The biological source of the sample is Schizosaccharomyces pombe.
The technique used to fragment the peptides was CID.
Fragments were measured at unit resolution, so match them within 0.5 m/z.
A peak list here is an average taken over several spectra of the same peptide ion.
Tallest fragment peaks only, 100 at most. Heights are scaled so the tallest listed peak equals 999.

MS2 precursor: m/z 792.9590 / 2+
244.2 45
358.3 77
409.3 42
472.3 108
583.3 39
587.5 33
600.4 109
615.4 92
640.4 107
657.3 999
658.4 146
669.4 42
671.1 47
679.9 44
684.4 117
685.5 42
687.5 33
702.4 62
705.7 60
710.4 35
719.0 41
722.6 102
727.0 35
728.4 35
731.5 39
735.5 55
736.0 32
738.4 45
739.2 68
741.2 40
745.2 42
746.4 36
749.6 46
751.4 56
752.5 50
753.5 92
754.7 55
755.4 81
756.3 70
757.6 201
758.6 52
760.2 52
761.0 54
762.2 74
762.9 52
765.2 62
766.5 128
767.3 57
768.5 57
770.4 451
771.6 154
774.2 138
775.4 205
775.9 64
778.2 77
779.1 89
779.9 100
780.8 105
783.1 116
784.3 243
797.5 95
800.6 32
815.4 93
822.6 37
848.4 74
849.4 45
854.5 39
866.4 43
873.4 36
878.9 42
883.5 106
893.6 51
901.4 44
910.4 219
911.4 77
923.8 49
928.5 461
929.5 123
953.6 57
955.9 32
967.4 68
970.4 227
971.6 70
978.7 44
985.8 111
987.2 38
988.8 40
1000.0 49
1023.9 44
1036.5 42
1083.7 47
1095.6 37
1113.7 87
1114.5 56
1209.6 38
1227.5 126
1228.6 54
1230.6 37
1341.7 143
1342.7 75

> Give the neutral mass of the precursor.
By the relation M = (m/z − 1.00728) × 2, M is 1583.903 Da.

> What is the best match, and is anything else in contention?
ILQFLSILGQNNPK [99%]

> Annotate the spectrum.
  244.2 y(2)
  358.3 y(3)
  472.3 y(4)
  583.3 y(5)-NH3
  587.5 a(5)
  600.4 y(5)
  615.4 b(5)
  640.4 y(6)-NH3
  657.3 y(6)
  658.4 y(6) isotope
  684.4 b(6)-H2O
  702.4 b(6)
  770.4 y(7)
  771.6 y(7) isotope
  797.5 b(7)-H2O
  815.4 b(7)
  883.5 y(8)
  928.5 b(8)
  929.5 b(8) isotope
  970.4 y(9)
  971.6 y(9) isotope
  985.8 b(9)
  1083.7 y(10)
  1095.6 b(10)-H2O
  1113.7 b(10)
  1114.5 b(10) isotope
  1209.6 b(11)-H2O
  1227.5 b(11)
  1228.6 b(11) isotope
  1230.6 y(11)
  1341.7 b(12)
  1342.7 b(12) isotope